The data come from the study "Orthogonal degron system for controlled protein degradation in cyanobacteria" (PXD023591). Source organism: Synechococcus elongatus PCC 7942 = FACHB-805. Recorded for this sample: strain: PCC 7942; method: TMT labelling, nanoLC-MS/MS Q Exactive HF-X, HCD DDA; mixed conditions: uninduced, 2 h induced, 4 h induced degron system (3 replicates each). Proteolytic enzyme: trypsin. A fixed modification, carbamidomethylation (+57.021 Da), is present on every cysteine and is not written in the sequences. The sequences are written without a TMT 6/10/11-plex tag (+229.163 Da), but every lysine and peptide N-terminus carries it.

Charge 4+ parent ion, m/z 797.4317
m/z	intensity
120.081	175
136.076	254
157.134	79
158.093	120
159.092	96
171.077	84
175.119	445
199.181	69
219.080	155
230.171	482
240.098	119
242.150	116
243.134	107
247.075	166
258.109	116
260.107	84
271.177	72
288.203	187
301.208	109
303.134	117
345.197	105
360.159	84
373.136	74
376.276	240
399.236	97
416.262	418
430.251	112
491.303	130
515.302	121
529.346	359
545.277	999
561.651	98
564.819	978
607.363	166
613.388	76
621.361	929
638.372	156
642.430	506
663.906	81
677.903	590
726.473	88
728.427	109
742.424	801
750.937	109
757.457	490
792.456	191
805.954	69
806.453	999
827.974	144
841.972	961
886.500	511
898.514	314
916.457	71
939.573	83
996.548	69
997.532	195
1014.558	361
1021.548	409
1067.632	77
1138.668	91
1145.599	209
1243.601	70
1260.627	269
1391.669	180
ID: AEDPEKILEQALMDMQEDLIQLR (prob. 0.99)
Formula: C132[13C]8H234N32[15N]2O45S2
Monoisotopic mass: 3185.6718 Da
Precursor mass error: +8.1 ppm
Explained intensity: 82%
Backbone bonds with an ion: 20 of 22
Source protein: Membrane-associated 30 kD protein-like (Synpcc7942_0794, Q31Q43)
Location: 22-44
Order not shown by the fragments: P4-K6
Fragment matches: 175.12: y1 +R | 288.20: y2 +L | 416.26: y3 +Q | 529.35: y4 +I | 642.43: y5 +L | 757.46: y6 +D | 886.50: y7 +E | 1014.56: y8 +Q | 1145.60: y9 +M | 1260.63: y10 +D | 1391.67: y11 +M | 301.21: b1 +A | 430.25: b2 +E | 545.28: b3 +D | 564.82: b6++ +PEK | 621.36: b7++ +I | 677.90: b8++ +L | 742.42: b9++ +E | 806.45: b10++ +Q | 841.97: b11++ +A | 898.51: b12++ +L | 1021.55: b14++ +MD | 158.09: y1-NH3 | 271.18: y2-NH3 | 399.24: y3-NH3 | 996.55: y8-H2O | 997.53: y8-NH3 | 1243.60: y10-NH3 | 219.08: int. MD-CO | 240.10: int. EQ-H2O | 242.15: int. IQ | 243.13: int. LE | 247.08: int. MD | 258.11: int. EQ | 260.11: int. MQ | 360.16: int. LMD | 373.14: int. QED | 939.57: int. PEKILE | 230.17: tag ion